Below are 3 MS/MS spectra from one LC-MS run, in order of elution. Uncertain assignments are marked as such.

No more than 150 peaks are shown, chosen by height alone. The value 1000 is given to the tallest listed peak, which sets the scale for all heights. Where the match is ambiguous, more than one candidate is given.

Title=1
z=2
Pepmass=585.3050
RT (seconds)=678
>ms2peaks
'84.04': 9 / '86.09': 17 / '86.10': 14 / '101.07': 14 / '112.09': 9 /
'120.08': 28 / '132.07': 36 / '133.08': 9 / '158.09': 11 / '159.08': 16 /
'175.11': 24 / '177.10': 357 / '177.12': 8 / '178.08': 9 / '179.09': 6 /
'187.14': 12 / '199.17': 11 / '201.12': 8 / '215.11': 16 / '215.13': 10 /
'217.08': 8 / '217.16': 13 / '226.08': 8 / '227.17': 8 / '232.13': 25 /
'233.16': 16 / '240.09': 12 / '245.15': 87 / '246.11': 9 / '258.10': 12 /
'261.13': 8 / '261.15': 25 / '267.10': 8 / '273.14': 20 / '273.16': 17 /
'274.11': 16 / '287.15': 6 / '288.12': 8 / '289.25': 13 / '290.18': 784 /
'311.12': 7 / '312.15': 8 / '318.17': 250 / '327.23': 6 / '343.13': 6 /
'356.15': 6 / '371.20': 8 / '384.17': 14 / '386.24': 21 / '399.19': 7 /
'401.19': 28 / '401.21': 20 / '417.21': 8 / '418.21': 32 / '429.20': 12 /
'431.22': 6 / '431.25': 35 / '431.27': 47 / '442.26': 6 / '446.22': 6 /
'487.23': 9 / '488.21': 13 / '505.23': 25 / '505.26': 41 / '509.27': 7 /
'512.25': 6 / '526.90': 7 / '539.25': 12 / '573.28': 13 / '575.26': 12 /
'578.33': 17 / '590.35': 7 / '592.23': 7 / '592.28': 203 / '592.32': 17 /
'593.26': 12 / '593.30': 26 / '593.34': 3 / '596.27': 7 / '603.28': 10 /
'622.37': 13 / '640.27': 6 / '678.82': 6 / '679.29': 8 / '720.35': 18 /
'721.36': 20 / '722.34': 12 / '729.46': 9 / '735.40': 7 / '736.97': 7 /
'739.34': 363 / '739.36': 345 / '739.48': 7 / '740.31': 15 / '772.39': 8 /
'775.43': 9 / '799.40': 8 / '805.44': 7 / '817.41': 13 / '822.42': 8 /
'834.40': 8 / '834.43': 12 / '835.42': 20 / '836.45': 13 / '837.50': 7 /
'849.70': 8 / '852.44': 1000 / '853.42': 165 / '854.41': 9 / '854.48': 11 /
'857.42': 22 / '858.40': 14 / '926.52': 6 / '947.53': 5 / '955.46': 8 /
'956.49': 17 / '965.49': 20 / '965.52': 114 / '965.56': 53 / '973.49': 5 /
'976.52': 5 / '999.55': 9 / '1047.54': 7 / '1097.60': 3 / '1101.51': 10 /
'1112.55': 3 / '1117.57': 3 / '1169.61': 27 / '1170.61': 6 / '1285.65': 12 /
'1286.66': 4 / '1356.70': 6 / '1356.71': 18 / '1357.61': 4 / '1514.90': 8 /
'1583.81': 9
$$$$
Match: [+57.0215]-FLLFSSWGR
Reliability: 0.90
Matched intensity: 68%
Backbone bonds with an ion: 8 of 8
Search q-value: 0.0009
Fragment matches:
852.44	y7
290.18	a2
739.34	y6
177.10	a1
318.17	b2
592.28	y5
965.52	y8
431.27	b3
505.26	y4
418.21	y3
120.08	imm F
401.19	y3-NH3
1169.61	precursor
261.15	int LF
232.13	y2
175.11	y1
835.42	y7-NH3
721.36	y6-H2O
86.09	imm L/I
578.33	b4
215.11	y2-NH3
274.11	int SW
488.21	y4-NH3
834.43	y7-H2O
575.26	y5-NH3
722.34	y6-NH3
158.09	y1-NH3
112.09	imm R-NH3
487.23	y4-H2O
288.12	y5-NH3 2+
227.17	int LL
1170.61	precursor 13C
947.53	y8-H2O

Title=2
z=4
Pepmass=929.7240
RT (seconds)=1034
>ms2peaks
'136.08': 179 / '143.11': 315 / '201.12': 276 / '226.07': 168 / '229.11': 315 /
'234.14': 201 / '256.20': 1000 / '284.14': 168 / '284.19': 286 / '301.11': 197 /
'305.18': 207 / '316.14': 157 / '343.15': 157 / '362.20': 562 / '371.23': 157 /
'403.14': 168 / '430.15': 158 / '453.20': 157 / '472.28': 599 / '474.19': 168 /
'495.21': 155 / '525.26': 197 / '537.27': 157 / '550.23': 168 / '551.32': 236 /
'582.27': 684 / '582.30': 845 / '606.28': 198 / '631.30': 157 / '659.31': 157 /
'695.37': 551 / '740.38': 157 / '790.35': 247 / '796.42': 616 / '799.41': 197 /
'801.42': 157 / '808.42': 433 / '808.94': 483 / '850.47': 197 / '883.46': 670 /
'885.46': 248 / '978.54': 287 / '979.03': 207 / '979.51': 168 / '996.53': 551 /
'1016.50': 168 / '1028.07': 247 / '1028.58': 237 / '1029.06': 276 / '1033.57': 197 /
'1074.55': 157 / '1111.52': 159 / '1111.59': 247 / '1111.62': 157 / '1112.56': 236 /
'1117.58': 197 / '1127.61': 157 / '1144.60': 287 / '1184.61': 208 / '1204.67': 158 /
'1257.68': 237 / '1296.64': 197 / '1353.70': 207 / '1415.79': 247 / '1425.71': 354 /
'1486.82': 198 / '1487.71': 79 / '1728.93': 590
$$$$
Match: KIVSMSPPSSGGTHLIQILNVMENADLSTLGYGASK
Reliability: 0.90
Matched intensity: 34%
Backbone bonds with an ion: 13 of 35
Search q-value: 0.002
Peptide ends: one end was not made by the enzyme
Fragment matches:
582.30	y6
883.46	y9
796.42	y8
362.20	y4
695.37	y7
996.53	y10
1425.71	y14
978.54	y10-H2O
1111.59	y11
305.18	y3
234.14	y2
301.11	int NAD
525.26	y5
1296.64	y13
474.19	int NVME
979.51	y10-NH3
1111.52	b12-NH3
430.15	int ENAD
740.38	b15 2+

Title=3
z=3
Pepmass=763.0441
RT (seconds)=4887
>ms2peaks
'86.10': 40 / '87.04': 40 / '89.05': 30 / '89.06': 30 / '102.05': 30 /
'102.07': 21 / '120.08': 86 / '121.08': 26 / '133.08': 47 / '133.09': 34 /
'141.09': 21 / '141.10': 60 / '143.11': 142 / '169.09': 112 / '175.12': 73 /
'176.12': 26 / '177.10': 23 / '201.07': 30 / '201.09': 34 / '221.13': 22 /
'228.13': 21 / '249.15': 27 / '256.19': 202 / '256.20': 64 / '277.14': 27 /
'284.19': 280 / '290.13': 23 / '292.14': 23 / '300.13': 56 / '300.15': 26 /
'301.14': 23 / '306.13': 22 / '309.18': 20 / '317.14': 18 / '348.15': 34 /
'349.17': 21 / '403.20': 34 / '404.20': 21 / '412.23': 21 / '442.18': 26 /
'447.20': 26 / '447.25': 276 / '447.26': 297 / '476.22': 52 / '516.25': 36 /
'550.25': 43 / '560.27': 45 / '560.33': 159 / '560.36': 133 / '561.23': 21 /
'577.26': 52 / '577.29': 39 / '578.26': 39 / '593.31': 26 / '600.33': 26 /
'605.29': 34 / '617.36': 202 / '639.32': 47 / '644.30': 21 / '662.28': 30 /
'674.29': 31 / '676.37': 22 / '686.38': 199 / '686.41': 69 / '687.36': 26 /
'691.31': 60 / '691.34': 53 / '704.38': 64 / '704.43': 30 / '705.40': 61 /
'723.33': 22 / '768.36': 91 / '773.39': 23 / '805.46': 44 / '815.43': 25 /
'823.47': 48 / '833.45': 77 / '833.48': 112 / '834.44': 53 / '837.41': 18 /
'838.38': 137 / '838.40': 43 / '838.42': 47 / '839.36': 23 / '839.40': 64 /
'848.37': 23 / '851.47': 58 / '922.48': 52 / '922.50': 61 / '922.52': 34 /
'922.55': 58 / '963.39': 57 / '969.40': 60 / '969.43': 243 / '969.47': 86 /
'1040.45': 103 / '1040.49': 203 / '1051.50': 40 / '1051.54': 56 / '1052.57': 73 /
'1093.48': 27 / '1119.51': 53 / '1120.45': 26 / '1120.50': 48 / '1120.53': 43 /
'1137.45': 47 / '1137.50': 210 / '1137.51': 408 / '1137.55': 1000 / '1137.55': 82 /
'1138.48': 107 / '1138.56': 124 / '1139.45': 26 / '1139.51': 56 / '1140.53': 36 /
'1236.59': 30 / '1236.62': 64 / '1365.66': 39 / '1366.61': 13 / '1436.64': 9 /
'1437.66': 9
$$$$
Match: [+57.0215]-IIYLGSFAEVPAMFNTWDR
Reliability: 0.70
Fragment matches:
1137.51	y9
447.26	b3
284.19	b2
969.43	y7
617.36	b5
686.38	b6-H2O
143.11	a1
838.38	y6
560.36	b4
1040.45	y8
833.45	b7-H2O
175.12	y1
256.20	a2
704.38	b6
922.50	b8
691.31	y5
851.47	b7
300.13	int PAM
1051.54	b9
1119.51	y9-H2O
577.26	y4
476.22	y3
823.47	a7
1120.50	y9-NH3
560.27	y9-H2O 2+
1120.53	y9-H2O 13C
86.10	imm L/I
578.26	y4 13C
1365.66	y11
348.15	int FAE
674.29	y5-NH3
1236.59	y10
447.20	int PAMF
300.15	int AEV
290.13	y2
301.14	int PAM 13C
1436.64	y12
1437.66	y12 13C

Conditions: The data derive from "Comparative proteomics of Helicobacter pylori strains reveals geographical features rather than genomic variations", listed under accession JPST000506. Protease: trypsin.